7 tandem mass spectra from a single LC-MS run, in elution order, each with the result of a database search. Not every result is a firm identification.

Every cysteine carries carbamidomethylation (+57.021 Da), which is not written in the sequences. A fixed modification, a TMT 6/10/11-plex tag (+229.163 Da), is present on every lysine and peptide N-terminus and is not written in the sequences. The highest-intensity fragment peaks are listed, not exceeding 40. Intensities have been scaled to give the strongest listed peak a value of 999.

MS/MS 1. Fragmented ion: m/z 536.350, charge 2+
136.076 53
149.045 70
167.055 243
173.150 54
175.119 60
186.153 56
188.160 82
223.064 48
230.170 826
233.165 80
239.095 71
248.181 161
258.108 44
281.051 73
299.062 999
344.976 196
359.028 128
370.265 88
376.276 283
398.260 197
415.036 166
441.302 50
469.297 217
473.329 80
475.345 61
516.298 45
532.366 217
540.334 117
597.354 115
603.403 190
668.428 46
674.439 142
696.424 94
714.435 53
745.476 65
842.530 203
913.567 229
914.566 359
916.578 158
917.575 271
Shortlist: {"PAAAGVK": 0.99}
Calculated mass: 1070.6854 Da
Bond coverage: 6 of 6
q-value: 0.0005
Taxon: Homo sapiens
Explained peaks:
- cleaved tag, 230.170
- a2, 370.265
- y1, 376.276
- b2, 398.260
- a3, 441.302
- b3, 469.297
- y2, 475.345
- y3, 532.366
- b4, 540.334
- b5, 597.354
- y4, 603.403
- a6, 668.428
- y5, 674.439
- b6, 696.424
- y6, 745.476

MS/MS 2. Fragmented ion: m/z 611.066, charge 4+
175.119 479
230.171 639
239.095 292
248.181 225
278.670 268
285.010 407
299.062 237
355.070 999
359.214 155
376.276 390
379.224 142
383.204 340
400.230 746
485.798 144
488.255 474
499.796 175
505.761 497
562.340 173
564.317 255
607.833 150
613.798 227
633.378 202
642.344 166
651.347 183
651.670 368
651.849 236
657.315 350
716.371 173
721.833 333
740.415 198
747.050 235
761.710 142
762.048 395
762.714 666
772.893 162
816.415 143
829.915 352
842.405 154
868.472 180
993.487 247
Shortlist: {"EEIRAGLESSEGGGGPERPGAR at M+1": 0.99}
Calculated mass: 2439.2305 Da
Bond coverage: 13 of 21
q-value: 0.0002
Taxon: Homo sapiens
Explained peaks:
- y1, 175.119
- cleaved tag, 230.171
- y5^2+, 278.670
- b1, 359.214
- b4^2+, 379.224
- y4-NH3, 383.204
- y4, 400.230
- b2, 488.255
- b7^2+, 499.796
- y11^2+, 505.761
- b8^2+, 564.317
- b9^2+, 607.833
- y13^2+, 613.798
- b10-H2O^2+, 642.344
- b10^2+, 651.347
- y20^3+, 651.670
- b10^2+ isotope, 651.849
- y14^2+, 657.315
- y15^2+, 721.833
- b4-NH3, 740.415
- b13^2+, 772.893
- b15^2+, 829.915
- y18^2+, 842.405
- b6-NH3, 868.472
- y11-NH3, 993.487

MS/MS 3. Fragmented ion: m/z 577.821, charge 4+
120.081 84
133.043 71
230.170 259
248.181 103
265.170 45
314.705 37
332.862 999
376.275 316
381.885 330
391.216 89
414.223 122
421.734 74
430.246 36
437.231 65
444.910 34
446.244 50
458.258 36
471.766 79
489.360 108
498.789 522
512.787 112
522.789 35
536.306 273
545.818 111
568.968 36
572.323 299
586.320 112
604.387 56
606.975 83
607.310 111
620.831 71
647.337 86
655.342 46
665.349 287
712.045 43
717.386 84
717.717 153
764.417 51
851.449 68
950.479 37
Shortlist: {"SEERDKEELEDLK at M+1": 0.70}
Explained peaks:
- cleaved tag, 230.170
- y1, 376.275
- b7^3+, 444.910
- b2, 446.244
- y2, 489.360
- y3, 604.387
- b11^3+, 606.975
- b11^3+ isotope, 607.310

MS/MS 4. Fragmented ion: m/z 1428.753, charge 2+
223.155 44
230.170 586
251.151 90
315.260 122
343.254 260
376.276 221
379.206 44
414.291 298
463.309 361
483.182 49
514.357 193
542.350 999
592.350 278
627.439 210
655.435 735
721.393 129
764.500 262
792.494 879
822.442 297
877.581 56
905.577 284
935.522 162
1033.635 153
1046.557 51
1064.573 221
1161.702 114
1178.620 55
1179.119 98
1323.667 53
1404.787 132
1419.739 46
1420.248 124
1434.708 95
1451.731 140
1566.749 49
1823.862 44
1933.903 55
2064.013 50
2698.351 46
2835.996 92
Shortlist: {"LAQIHIQQQDQCVEITEESK at M+1": 0.99}
Calculated mass: 2854.4901 Da
Bond coverage: 18 of 19
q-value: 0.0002
Taxon: Homo sapiens
Explained peaks:
- internal IH-CO, 223.155
- cleaved tag, 230.170
- internal IH, 251.151
- a1, 315.260
- b1, 343.254
- y1, 376.276
- internal QIH, 379.206
- b2, 414.291
- y2, 463.309
- a3, 514.357
- b3, 542.350
- y3, 592.350
- a4, 627.439
- b4, 655.435
- y4, 721.393
- a5, 764.500
- b5, 792.494
- y5, 822.442
- a6, 877.581
- b6, 905.577
- y6, 935.522
- b7, 1033.635
- y7-H2O, 1046.557
- y7, 1064.573
- b8, 1161.702
- y9, 1323.667
- b10, 1404.787
- p-NH3^2+, 1419.739
- p-NH3^2+ isotope, 1420.248
- y10-NH3, 1434.708
- y10, 1451.731
- y11, 1566.749
- y14-NH3, 1933.903
- y15, 2064.013

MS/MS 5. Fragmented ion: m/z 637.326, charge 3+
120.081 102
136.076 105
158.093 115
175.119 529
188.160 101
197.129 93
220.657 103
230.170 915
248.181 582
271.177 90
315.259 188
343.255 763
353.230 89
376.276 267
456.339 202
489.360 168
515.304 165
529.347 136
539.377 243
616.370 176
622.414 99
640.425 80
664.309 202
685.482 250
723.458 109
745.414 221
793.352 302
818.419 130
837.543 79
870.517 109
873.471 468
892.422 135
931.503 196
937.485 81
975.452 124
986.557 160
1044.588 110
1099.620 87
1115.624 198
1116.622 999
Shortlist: {"LPVTTEM[+15.9949]VECSLER at M+1": 0.99}
Calculated mass: 1907.9535 Da
Bond coverage: 8 of 13
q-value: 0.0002
Taxon: Homo sapiens
Explained peaks:
- y1-NH3, 158.093
- y1, 175.119
- internal PV, 197.129
- cleaved tag, 230.170
- a1, 315.259
- b1, 343.255
- b3, 539.377
- b4-H2O, 622.414
- b4, 640.425
- y5, 664.309
- b5-H2O, 723.458
- y6, 793.352
- b6, 870.517
- y7, 892.422
- b8, 1116.622

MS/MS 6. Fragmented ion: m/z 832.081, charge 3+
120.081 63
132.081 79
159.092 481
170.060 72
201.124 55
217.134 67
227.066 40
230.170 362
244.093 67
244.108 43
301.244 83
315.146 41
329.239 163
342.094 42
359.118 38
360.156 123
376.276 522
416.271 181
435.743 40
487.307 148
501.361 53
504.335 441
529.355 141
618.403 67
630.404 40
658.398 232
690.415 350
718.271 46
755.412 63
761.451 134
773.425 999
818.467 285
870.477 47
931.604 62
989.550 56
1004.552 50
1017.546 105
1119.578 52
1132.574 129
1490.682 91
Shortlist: {"VSIEDPFDQDDWGAWQK": 0.99}
Calculated mass: 2493.2218 Da
Bond coverage: 15 of 16
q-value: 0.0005
Taxon: Homo sapiens
Termini: one end was not made by the enzyme
Explained peaks:
- imm. F, 120.081
- imm. W, 159.092
- internal SI, 201.124
- cleaved tag, 230.170
- internal DQ, 244.093
- internal WG, 244.108
- a1, 301.244
- internal WQ, 315.146
- b1, 329.239
- internal DQD, 359.118
- internal DPF, 360.156
- y1, 376.276
- b2, 416.271
- y2-NH3, 487.307
- a3, 501.361
- y2, 504.335
- b3, 529.355
- a4, 630.404
- b4, 658.398
- y3, 690.415
- internal PFDQDD, 718.271
- b5-H2O, 755.412
- y4, 761.451
- b5, 773.425
- y5, 818.467
- b6, 870.477
- a7, 989.550
- y6, 1004.552
- b7, 1017.546
- y7, 1119.578
- b8, 1132.574
- b11, 1490.682

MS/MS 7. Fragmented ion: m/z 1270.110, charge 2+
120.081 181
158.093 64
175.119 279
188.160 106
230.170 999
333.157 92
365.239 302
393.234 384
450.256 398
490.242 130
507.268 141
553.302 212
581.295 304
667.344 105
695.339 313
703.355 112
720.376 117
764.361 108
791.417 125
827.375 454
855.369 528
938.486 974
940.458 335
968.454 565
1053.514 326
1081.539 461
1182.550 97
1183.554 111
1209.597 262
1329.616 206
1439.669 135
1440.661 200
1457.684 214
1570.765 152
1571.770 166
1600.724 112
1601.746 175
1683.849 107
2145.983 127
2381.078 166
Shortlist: {"YGMNCLIQFEDFANVNAFR at M+1": 0.99}
Calculated mass: 2537.2034 Da
Bond coverage: 16 of 18
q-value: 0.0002
Taxon: Homo sapiens
Explained peaks:
- imm. F, 120.081
- y1-NH3, 158.093
- y1, 175.119
- cleaved tag, 230.170
- internal FAN, 333.157
- a1, 365.239
- b1, 393.234
- b2, 450.256
- y4-NH3, 490.242
- y4, 507.268
- a3, 553.302
- b3, 581.295
- a4, 667.344
- b4, 695.339
- y6-NH3, 703.355
- y6, 720.376
- y7, 791.417
- a5, 827.375
- b5, 855.369
- y8, 938.486
- a6, 940.458
- b6, 968.454
- y9, 1053.514
- b7, 1081.539
- y10, 1182.550
- y10 isotope, 1183.554
- b8, 1209.597
- y11, 1329.616
- y12-H2O, 1439.669
- y12-NH3, 1440.661
- y12, 1457.684
- y13, 1570.765
- y13 isotope, 1571.770
- b11, 1600.724
- y14, 1683.849
- b16, 2145.983

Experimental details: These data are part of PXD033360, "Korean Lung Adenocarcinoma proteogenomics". Organism: Homo sapiens. Experimental condition: material: lung tissue; clinical group: never-smoker lung adenocarcinoma without EGFR or ALK alteration; extract: tryptic peptides, high-pH reversed-phase fraction, global proteome; fraction: 11. Digestion enzyme: trypsin. The instrument in this experiment was Q Exactive; ions were fragmented by HCD.